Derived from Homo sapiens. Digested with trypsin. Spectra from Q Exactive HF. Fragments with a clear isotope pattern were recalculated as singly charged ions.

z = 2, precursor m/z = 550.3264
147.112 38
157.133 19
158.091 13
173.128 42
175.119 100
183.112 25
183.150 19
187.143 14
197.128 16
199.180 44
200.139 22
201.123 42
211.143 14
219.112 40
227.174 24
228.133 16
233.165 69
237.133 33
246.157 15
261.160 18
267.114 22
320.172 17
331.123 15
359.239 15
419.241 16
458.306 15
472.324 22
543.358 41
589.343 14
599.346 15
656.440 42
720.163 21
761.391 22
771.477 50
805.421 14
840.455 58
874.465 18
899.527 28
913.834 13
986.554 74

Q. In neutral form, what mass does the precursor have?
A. 1098.638 Da, which is the difference m/z − 1.00728 multiplied by 2.

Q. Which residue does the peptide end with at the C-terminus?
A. Arginine, written R.

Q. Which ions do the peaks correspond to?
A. [(175.12, "y1+"), (246.16, "y2+"), (359.24, "y3+"), (472.32, "y4+"), (543.36, "y5+"), (656.44, "y6+"), (771.48, "y7+"), (899.53, "y8+"), (986.55, "y9+"), (201.12, "b2+"), (158.09, "y1-NH3+"), (183.11, "b2-H2O+"), (173.13, "a2+"), (199.18, "internal LI-CO"), (227.17, "internal LI"), (331.12, "internal SQD")]

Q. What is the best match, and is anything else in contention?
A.
1. ISQDLALIAR - high

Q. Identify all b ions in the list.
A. b2.

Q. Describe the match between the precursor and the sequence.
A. The m/z should be 550.3271 in theory, so the error is -1.3 ppm.

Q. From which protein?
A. Centrosomal protein of 170 kDa (CEP170, Q5SW79), residues 1305 to 1314; it is shared, with other genes numbering 1.

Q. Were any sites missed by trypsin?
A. No missed cleavages.